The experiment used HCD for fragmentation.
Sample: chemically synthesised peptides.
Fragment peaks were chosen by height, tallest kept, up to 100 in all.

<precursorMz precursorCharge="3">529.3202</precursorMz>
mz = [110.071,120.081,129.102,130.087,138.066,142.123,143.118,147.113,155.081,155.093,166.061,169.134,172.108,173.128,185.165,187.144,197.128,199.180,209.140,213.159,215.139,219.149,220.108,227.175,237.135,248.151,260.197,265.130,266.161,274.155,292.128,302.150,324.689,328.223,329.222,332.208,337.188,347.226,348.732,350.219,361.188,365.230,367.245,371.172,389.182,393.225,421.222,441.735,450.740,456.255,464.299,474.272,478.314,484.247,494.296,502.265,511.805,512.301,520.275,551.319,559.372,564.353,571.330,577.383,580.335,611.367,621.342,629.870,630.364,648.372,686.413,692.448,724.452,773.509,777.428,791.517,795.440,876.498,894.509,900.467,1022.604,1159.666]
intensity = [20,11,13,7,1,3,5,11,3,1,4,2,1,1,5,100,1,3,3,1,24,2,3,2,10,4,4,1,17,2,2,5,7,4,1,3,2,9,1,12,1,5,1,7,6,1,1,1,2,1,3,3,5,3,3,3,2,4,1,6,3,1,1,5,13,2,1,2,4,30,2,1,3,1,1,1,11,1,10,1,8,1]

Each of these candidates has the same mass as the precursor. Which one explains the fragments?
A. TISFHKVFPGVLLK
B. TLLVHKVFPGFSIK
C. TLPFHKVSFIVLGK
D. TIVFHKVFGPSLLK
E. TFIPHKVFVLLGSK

Answer: B, TLLVHKVFPGFSIK. Count the b and y ions that match: 5 for A, 20 for B, 4 for C, 5 for D and 2 for E.

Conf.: very high
What each peak is: 147.113 is y1 | 260.197 is y2 | 347.226 is y3 | 494.296 is y4 | 551.319 is y5 | 648.372 is y6 | 324.689 is y6^2 | 795.440 is y7 | 894.509 is y8 | 1022.604 is y9 | 511.805 is y9^2 | 1159.666 is y10 | 580.335 is y10^2 | 629.870 is y11^2 | 686.413 is y12^2 | 215.139 is b2 | 328.223 is b3 | 564.353 is b5 | 692.448 is b6 | 791.517 is b7 | 129.102 is y1-H2O | 130.087 is y1-NH3 | 329.222 is y3-H2O | 630.364 is y6-H2O | 777.428 is y7-H2O | 876.498 is y8-H2O | 571.330 is y10-H2O^2 | 197.128 is b2-H2O | 773.509 is b7-H2O | 611.367 is b11-H2O^2 | 187.144 is a2 | 155.081 is PG internal | 185.165 is LV-CO internal | 199.180 is LL-CO internal | 209.140 is VH-CO internal | 213.159 is LV internal | 227.175 is LL internal | 237.135 is VH internal | 266.161 is HK internal | 292.128 is GFS internal | 302.150 is FPG internal | 350.219 is LVH internal | 365.230 is VHK internal | 389.182 is PGFS internal | 464.299 is VHKV internal | 478.314 is LVHK internal | 502.265 is PGFSI internal | 512.301 is HKVF internal | 110.071 is Imm-H | 120.081 is Imm-F